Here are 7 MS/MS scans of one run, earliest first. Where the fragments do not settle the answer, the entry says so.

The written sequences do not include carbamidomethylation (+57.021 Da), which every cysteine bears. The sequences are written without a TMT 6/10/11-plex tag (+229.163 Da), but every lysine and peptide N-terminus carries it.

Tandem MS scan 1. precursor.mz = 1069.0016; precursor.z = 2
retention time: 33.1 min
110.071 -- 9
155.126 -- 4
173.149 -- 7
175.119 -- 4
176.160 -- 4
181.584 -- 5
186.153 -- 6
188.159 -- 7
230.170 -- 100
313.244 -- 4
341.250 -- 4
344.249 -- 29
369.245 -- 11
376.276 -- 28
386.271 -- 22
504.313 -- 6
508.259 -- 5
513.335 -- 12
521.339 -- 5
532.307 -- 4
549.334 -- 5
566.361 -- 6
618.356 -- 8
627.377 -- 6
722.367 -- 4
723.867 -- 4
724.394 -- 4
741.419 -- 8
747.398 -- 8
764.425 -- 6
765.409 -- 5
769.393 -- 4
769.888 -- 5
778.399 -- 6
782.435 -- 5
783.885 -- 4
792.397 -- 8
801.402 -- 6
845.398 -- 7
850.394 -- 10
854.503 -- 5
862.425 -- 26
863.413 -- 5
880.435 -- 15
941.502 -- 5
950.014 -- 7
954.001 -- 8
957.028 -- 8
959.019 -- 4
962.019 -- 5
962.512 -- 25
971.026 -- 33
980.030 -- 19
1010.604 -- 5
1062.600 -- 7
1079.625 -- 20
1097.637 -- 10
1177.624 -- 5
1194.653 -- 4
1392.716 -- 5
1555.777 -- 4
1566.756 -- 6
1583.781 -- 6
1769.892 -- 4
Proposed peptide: RYS[Phospho]EDS[Phospho]RINNHK
Probability correct: 99%
Other contenders: -
Explained peaks:
376.276 → y1
513.335 → y2
627.377 → y3
741.419 → y4
854.503 → y5
1010.604 → y6
386.271 → b1
549.334 → b2
724.394 → y4-NH3
1079.625 → y7-H3PO4
1194.653 → y8-H3PO4
532.307 → b2-NH3
618.356 → b3-H3PO4
747.398 → b4-H3PO4
862.425 → b5-H3PO4
521.339 → a2
110.071 → H immonium
230.170 → cleaved tag

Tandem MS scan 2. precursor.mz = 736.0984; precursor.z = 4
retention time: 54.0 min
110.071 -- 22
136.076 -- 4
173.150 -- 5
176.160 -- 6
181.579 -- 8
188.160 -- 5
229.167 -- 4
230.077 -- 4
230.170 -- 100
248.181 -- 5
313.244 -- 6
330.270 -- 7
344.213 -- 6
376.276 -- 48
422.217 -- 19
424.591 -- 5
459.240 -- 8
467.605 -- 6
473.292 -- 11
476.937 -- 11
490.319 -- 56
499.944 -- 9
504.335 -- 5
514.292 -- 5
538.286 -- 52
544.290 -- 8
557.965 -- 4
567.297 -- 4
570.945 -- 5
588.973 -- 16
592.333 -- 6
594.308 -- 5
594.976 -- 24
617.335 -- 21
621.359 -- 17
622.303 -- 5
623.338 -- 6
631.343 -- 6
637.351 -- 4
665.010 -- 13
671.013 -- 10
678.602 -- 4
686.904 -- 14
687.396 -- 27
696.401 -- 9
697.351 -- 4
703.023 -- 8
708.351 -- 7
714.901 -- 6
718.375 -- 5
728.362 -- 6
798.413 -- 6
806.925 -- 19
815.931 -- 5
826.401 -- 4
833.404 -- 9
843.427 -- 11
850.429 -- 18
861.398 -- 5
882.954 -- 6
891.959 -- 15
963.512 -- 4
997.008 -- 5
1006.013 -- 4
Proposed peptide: NNRNDKVES[Phospho]DS[Phospho]TIDNMNK
Probability correct: 55%
Other contenders: NNRNDKVES[Phospho]DST[Phospho]IDNMNK [35%]; NNRNDKVESDS[Phospho]T[Phospho]IDNMNK [5%]
Explained peaks (best match):
376.276 → y1
490.319 → y2
621.359 → y3
850.429 → y5
963.512 → y6
344.213 → b1
843.427 → b5
422.217 → b5++
714.901 → b8++
476.937 → b8+++
570.945 → b10+++
473.292 → y2-NH3
718.375 → y4-NH3
833.404 → y5-NH3
567.297 → y8-H3PO4++
826.401 → b5-NH3
592.333 → b6-NH3++
806.925 → b10-H3PO4++
230.170 → cleaved tag

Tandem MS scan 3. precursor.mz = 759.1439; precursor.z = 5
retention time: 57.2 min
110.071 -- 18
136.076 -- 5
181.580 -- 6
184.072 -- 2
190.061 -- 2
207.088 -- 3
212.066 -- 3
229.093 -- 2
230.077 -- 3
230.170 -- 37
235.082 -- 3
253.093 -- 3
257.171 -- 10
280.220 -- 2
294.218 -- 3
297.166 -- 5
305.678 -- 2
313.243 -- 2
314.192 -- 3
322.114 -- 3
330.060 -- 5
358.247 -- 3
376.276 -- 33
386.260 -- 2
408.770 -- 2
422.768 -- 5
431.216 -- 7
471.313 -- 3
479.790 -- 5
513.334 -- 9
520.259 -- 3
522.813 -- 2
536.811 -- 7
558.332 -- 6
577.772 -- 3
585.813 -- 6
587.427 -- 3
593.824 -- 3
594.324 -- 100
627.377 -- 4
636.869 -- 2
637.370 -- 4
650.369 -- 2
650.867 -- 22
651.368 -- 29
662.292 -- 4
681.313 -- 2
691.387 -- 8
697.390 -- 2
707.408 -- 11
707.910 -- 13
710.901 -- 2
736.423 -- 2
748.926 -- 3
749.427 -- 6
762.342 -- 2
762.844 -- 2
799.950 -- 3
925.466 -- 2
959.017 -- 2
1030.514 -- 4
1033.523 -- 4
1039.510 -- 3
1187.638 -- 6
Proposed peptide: KQENNDILT[Phospho]TNNNDYSHDNS[Phospho]NDNHK
Probability correct: 50%
Other contenders: KQENNDILTTNNNDYS[Phospho]HDNS[Phospho]NDNHK [20%]; KQENNDILTTNNNDY[Phospho]SHDNS[Phospho]NDNHK [15%]; KQENNDILTT[Phospho]NNNDYSHDNS[Phospho]NDNHK [15%]
Explained peaks (best match):
376.276 → y1
513.334 → y2
257.171 → y2++
627.377 → y3
314.192 → y3++
587.427 → b1
294.218 → b1++
358.247 → b2++
422.768 → b3++
479.790 → b4++
536.811 → b5++
1187.638 → b6
594.324 → b6++
650.867 → b7++
707.408 → b8++
305.678 → y3-NH3++
925.466 → y6-H3PO4
1039.510 → y7-H3PO4
520.259 → y7-H3PO4++
577.772 → y8-H3PO4++
585.813 → b6-NH3++
748.926 → b9-H3PO4++
229.093 → int(NN)
230.077 → int(ND)
253.093 → int(HD)
110.071 → H immonium
136.076 → Y immonium
230.170 → cleaved tag
651.368 → b7++ isotope
707.910 → b8++ isotope
749.427 → b9-H3PO4++ isotope

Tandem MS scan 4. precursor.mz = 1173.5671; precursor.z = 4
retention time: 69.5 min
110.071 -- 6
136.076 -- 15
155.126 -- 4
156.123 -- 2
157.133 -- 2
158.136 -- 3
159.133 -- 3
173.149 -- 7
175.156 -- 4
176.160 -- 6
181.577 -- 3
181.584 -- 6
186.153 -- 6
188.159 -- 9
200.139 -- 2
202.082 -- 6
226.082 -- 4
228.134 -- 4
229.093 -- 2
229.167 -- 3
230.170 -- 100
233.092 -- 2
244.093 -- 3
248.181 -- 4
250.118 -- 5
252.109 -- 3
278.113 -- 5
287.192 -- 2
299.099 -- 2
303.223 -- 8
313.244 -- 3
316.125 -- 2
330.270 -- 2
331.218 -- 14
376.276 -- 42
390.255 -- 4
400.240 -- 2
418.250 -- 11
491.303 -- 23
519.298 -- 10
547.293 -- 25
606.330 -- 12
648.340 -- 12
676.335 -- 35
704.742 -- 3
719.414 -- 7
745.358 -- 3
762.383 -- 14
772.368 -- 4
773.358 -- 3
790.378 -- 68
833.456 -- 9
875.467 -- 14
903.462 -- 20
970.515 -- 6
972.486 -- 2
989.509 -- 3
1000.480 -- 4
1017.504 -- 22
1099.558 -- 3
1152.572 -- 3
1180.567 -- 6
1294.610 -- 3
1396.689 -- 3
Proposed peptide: TSEENINYNSNNSNENSVQDKKS[Phospho]VEEHNIDDK
Probability correct: 45%
Other contenders: TSEENINYNS[Phospho]NNSNENSVQDKKSVEEHNIDDK [20%]; TSEENINYNSNNS[Phospho]NENSVQDKKSVEEHNIDDK [15%]; TSEENINYNSNNSNENS[Phospho]VQDKKSVEEHNIDDK [15%]
Explained peaks (best match):
376.276 → y1
491.303 → y2
606.330 → y3
719.414 → y4
833.456 → y5
970.515 → y6
1099.558 → y7
331.218 → b1
418.250 → b2
547.293 → b3
676.335 → b4
790.378 → b5
903.462 → b6
1017.504 → b7
1180.567 → b8
1294.610 → b9
1396.689 → y10-H3PO4
400.240 → b2-H2O
772.368 → b5-H2O
773.358 → b5-NH3
1000.480 → b7-NH3
303.223 → a1
390.255 → a2
519.298 → a3
648.340 → a4
762.383 → a5
875.467 → a6
989.509 → a7
1152.572 → a8
200.139 → int(NI-CO)
202.082 → int(NS)
226.082 → int(EN-H2O)
228.134 → int(NI)
229.093 → int(NN)
244.093 → int(EN)
250.118 → int(NY-CO)
252.109 → int(HN)
278.113 → int(NY)
316.125 → int(NSN)
110.071 → H immonium
136.076 → Y immonium
230.170 → cleaved tag

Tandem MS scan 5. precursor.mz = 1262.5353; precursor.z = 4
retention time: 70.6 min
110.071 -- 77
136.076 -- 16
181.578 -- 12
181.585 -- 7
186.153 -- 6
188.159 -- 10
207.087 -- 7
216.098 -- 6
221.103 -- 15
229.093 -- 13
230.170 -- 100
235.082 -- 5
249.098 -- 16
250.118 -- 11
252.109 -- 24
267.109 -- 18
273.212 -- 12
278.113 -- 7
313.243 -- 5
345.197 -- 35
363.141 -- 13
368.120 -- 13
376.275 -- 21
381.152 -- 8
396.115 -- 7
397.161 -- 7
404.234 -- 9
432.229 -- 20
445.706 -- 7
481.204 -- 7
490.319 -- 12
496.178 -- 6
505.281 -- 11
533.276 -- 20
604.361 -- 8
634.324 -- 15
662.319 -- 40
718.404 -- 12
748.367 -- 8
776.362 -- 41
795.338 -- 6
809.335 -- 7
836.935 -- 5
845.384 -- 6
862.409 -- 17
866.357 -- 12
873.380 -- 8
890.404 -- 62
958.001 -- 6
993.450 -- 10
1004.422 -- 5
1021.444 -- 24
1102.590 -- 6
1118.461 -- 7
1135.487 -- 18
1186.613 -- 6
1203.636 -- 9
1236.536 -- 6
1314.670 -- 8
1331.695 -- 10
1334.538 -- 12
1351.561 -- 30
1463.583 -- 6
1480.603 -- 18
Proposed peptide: DSTENNMNTDEHNYYNNGNIS[Phospho]S[Phospho]NDLENNIQTNNRNNNK
Probability correct: 35%
Other contenders: DSTENNMNTDEHNY[Phospho]YNNGNIS[Phospho]SNDLENNIQTNNRNNNK [15%]; DSTENNMNTDEHNYY[Phospho]NNGNIS[Phospho]SNDLENNIQTNNRNNNK [15%]; DSTENNMNTDEHNY[Phospho]YNNGNISS[Phospho]NDLENNIQTNNRNNNK [15%]
Explained peaks (best match):
376.275 → y1
490.319 → y2
604.361 → y3
718.404 → y4
1102.590 → y7
1203.636 → y8
1331.695 → y9
836.935 → y12++
958.001 → y14++
345.197 → b1
432.229 → b2
533.276 → b3
662.319 → b4
776.362 → b5
890.404 → b6
1021.444 → b7
1135.487 → b8
1236.536 → b9
1351.561 → b10
1480.603 → b11
809.335 → b12++
866.357 → b13++
1186.613 → y8-NH3
1314.670 → y9-NH3
873.380 → b6-NH3
1004.422 → b7-NH3
1118.461 → b8-NH3
1334.538 → b10-NH3
1463.583 → b11-NH3
404.234 → a2
505.281 → a3
634.324 → a4
748.367 → a5
862.409 → a6
993.450 → a7
216.098 → int(NT)
229.093 → int(NN)
249.098 → int(EH-H2O)
250.118 → int(NY-CO)
252.109 → int(HN)
267.109 → int(EH)
278.113 → int(NY)
363.141 → int(EHN-H2O)
381.152 → int(EHN)
496.178 → int(DEHN)
110.071 → H immonium
136.076 → Y immonium
230.170 → cleaved tag

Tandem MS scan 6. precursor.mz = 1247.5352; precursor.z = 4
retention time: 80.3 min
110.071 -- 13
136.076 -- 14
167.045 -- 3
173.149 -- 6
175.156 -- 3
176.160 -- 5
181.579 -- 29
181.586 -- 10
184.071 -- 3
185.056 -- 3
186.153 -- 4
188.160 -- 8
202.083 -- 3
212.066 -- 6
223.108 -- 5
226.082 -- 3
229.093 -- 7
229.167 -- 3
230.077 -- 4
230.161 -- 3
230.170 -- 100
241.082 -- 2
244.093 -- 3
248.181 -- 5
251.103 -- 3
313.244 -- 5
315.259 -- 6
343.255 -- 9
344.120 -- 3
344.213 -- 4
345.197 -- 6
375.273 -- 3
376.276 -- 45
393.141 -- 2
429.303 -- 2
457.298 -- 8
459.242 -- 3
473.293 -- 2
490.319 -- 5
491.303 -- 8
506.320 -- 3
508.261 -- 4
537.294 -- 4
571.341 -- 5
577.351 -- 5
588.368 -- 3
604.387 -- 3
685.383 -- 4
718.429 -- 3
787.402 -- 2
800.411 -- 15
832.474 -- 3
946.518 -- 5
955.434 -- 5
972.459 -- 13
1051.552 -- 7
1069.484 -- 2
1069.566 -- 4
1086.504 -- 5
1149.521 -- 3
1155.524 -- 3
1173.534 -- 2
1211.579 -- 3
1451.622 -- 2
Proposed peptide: LNNNDGDNSYDNENDM[Oxidation]INNDYNERHSGNNS[Phospho]YINNNLDK
Probability correct: 35%
Other contenders: LNNNDGDNSYDNENDM[Oxidation]INNDYNERHS[Phospho]GNNSYINNNLDK [30%]; LNNNDGDNSYDNENDM[Oxidation]INNDYNERHSGNNSY[Phospho]INNNLDK [15%]; LNNNDGDNSYDNENDM[Oxidation]INNDY[Phospho]NERHSGNNSYINNNLDK [5%]
Explained peaks (best match):
376.276 → y1
491.303 → y2
604.387 → y3
718.429 → y4
832.474 → y5
946.518 → y6
1149.521 → y17++
343.255 → b1
457.298 → b2
571.341 → b3
685.383 → b4
800.411 → b5
972.459 → b7
1086.504 → b8
1173.534 → b9
1451.622 → b11
473.293 → y2-H2O
955.434 → b7-NH3
1069.484 → b8-NH3
1155.524 → b9-H2O
315.259 → a1
429.303 → a2
344.120 → int(NND)
393.141 → int(YDN)
110.071 → H immonium
136.076 → Y immonium
230.170 → cleaved tag

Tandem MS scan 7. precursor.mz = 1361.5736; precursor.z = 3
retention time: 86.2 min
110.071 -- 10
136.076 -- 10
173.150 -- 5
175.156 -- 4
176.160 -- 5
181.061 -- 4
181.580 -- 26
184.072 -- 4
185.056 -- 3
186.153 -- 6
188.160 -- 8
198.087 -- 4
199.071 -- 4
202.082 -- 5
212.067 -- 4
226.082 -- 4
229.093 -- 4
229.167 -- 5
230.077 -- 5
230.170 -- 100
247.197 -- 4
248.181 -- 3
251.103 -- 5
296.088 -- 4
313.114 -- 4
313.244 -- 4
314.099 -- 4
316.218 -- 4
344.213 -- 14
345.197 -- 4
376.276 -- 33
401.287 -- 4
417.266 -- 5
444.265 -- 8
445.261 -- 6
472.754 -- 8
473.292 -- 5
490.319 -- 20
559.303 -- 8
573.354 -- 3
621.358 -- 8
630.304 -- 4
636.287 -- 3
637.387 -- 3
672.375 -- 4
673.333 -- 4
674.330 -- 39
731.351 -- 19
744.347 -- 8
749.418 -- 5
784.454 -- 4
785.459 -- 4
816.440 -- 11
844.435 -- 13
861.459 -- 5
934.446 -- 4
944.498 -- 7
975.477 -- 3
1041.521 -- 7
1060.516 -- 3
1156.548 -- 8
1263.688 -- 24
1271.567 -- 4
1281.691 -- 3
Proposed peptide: NTNDGLM[Oxidation]NDDM[Oxidation]NSQYDSENS[Phospho]NLIDYEQMNK
Probability correct: 25%
Other contenders: NTNDGLM[Oxidation]NDDM[Oxidation]NSQYDS[Phospho]ENSNLIDYEQMNK [25%]; NTNDGLM[Oxidation]NDDM[Oxidation]NS[Phospho]QYDSENSNLIDYEQMNK [25%]; NTNDGLM[Oxidation]NDDM[Oxidation]NSQY[Phospho]DSENSNLIDYEQMNK [10%]
Explained peaks (best match):
376.276 → y1
490.319 → y2
621.358 → y3
749.418 → y4
1041.521 → y6
1156.548 → y7
344.213 → b1
445.261 → b2
559.303 → b3
674.330 → b4
731.351 → b5
844.435 → b6
473.292 → y2-NH3
1271.567 → b10-CH4SO
316.218 → a1
417.266 → a2
816.440 → a6
136.076 → Y immonium
230.170 → cleaved tag

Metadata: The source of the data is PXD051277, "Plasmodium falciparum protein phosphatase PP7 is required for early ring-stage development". Taxon: Plasmodium falciparum 3D7. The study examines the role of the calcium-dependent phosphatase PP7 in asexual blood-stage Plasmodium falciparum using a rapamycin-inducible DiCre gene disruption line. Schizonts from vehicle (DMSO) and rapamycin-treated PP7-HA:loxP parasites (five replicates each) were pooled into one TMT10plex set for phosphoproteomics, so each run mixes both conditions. Conditions of this sample: strain: 3D7 DiCre PP7-HA:loxP; material: schizonts (saponin-lysed parasite pellet); medium: RPMI 1640 with Albumax II in human erythrocytes; extract: SMOAC phosphopeptide enrichment, basic reversed-phase fractionation; tmt channels: vehicle (DMSO) vs rapamycin-induced PP7 disruption, 5 each; fraction: fraction 4. For digestion, trypsin was used. Spectra were recorded on Orbitrap Eclipse using HCD fragmentation.